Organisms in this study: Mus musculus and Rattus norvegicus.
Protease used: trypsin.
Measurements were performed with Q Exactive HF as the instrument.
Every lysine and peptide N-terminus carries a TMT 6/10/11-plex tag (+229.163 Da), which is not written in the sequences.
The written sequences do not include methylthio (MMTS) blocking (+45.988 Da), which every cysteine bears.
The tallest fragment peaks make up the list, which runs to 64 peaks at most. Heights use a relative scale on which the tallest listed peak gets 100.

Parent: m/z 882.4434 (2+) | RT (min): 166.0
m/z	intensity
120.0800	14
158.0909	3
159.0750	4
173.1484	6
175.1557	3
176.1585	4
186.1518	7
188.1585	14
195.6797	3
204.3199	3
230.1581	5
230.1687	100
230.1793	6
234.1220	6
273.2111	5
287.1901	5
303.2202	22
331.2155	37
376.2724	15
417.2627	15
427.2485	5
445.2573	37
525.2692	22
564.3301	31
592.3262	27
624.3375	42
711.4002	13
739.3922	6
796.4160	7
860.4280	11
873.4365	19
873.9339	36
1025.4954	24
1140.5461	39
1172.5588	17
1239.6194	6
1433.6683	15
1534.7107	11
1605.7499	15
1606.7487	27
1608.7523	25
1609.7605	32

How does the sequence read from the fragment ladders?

The precursor appears at m/z 882.4434 with charge 2+; its neutral mass is 1762.872 Da.

y series, read from the C-terminus, beginning at water plus a proton (19.018):
y1 376.2724: +357.2546 = K(+229.16)
y2 525.2692: +148.9968 = C(+45.99)
y3 624.3375: +99.0683 = V
y ion 1025.4954: +401.1579 = an unread stretch
y ion 1172.5588: +147.0634 = F
y ion 1433.6683: +261.1095 = a gap (could be F + N, in either order)
The gap from the last y ion to the whole peptide (MH+) is 330.21, which corresponds to T with the terminal +229.16

The b ions, taken from the N-terminus, build up from a proton (1.007):
b1 331.2155: +330.2082 = T with the terminal +229.16
b2 445.2573: +114.0418 = N
b3 592.3262: +147.0689 = F
b4 739.3922: +147.0660 = F
b5 796.4160: +57.0238 = G
b ion 1140.5461: +344.1301 = an unread stretch
b ion 1239.6194: +99.0733 = V
From: last b ion; to: whole peptide (MH+ - H2O); difference: 506.25 = a gap (could be C(+45.99) + K(+229.16), in either order)

What the steps support is TNFFG<gap 344.1301>VCK; they leave the rest open.

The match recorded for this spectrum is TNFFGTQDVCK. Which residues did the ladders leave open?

- TQD: calculated 344.133, observed 344.1301
Calculated mass 1762.879 Da; observed 1762.872 Da.

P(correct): 99%
Explained peaks: {"376.2724": "y1", "525.2692": "y2", "624.3375": "y3", "1025.4954": "y7", "1172.5588": "y8", "1433.6683": "y10", "331.2155": "b1", "445.2573": "b2", "592.3262": "b3", "739.3922": "b4", "796.4160": "b5", "1140.5461": "b8", "1239.6194": "b9", "427.2485": "b2-H2O", "303.2202": "a1", "417.2627": "a2", "564.3301": "a3", "711.4002": "a4", "873.4365": "prec-H2O^2", "873.9339": "prec-NH3^2", "159.0750": "int(GT)", "120.0800": "immonium F", "230.1687": "cleaved tag"}